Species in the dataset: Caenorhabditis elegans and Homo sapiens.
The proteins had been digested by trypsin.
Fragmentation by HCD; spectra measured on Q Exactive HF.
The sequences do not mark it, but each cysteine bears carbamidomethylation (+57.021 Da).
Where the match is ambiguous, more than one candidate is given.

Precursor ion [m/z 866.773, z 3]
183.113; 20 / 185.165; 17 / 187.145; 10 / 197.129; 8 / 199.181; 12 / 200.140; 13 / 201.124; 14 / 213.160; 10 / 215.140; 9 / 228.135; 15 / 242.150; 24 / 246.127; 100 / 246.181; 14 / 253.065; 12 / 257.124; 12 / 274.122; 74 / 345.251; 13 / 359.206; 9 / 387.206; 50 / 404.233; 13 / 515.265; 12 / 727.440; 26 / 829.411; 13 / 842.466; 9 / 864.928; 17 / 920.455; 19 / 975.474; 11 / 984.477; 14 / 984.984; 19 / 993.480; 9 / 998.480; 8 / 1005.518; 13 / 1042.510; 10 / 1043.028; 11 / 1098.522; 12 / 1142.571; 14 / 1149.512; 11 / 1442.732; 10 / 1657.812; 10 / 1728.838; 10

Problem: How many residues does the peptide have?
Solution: Peptide length = 25 residues.

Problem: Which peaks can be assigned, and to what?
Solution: 200.140 [int. QV-28], 228.135 [int. QV], 242.150 [int. LQ], 246.127 [a2], 246.181 [y2], 257.124 [int. QQ], 274.122 [b2], 345.251 [y3], 359.206 [a3], 387.206 [b3], 515.265 [b4], 727.440 [y7], 829.411 [y17^2+], 842.466 [y8], 864.928 [y18^2+], 920.455 [y19-17^2+], 984.477 [y20-17^2+], 984.984 [y20-17^2+ isotope], 1005.518 [y9], 1042.510 [y21^2+], 1142.571 [y10], 1442.732 [y14], 1657.812 [y17], 1728.838 [y18]

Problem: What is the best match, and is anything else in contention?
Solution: CLLQVQQAGSAGSGVHYDGPLDVVK
Confidence: very high
Lower-ranked matches: none

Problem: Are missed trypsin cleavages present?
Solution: None present.